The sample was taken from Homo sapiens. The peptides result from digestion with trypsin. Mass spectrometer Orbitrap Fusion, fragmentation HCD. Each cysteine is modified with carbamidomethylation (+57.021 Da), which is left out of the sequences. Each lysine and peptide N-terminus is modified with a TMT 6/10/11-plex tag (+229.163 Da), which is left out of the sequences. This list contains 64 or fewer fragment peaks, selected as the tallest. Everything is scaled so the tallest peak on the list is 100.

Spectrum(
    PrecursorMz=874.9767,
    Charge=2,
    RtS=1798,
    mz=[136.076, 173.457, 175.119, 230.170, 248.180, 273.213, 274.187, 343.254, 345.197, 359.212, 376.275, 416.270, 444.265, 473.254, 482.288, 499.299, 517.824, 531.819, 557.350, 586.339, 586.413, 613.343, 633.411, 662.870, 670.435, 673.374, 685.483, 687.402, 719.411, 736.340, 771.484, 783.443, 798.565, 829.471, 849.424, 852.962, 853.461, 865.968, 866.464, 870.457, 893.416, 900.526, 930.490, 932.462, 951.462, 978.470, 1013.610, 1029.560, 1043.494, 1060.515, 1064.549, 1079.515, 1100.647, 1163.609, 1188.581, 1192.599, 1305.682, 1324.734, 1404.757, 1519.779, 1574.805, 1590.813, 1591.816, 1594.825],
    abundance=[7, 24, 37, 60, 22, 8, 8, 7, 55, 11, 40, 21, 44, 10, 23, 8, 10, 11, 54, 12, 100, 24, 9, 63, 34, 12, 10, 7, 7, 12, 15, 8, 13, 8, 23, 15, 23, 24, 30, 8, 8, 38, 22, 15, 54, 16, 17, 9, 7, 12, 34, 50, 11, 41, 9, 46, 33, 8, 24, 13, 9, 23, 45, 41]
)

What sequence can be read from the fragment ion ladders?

The precursor has m/z 874.9767 and charge 2+, which gives a neutral mass of 1747.939 Da.

y series, read from the C-terminus, starting from water plus a proton (19.018):
y1 175.119: +156.101 = R
y2 274.187: +99.068 = V
y? 736.340: +462.153 = a stretch of undetermined residues
y? 849.424: +113.084 = L/I
y? 978.470: +129.046 = E
y? 1079.515: +101.045 = T
y? 1192.599: +113.084 = L/I
y? 1305.682: +113.083 = L/I
y? 1404.757: +99.075 = V
Last y ion to MH+: 344.19 = D with the terminal +229.16

b series, read from the N-terminus, starting from a proton (1.007):
b1 345.197: +344.190 = D with the terminal +229.16
b2 444.265: +99.068 = V
b3 557.350: +113.085 = L/I
b4 670.435: +113.085 = L/I
b5 771.484: +101.049 = T
b6 900.526: +129.042 = E
b7 1013.610: +113.084 = L/I
b8 1100.647: +87.037 = S

Across the two ladders, b 1100.647 to the complement of y 274.187: 375.12 = a stretch of undetermined residues

From these steps alone: DVLLTELS[375.12 Da]VR. Any L could be I.

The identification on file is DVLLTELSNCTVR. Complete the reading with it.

- NC[+57.0215]T: calculated 375.121, observed 375.12
Calculated mass 1747.934 Da; observed 1747.939 Da.

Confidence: 0.99
Assignments:
intact tag	230.170
b1	345.197
b3	557.350
y9	1079.515
y10	1192.599
b2	444.265
b6	900.526
y1	175.119
b4	670.435
y11	1305.682
parent-NH3^2	866.464
y12	1404.757
parent-H2O^2	865.968
y7	849.424
a2	416.270
b7	1013.610
y8	978.470
b5	771.484
y6	736.340
b8	1100.647
y2	274.187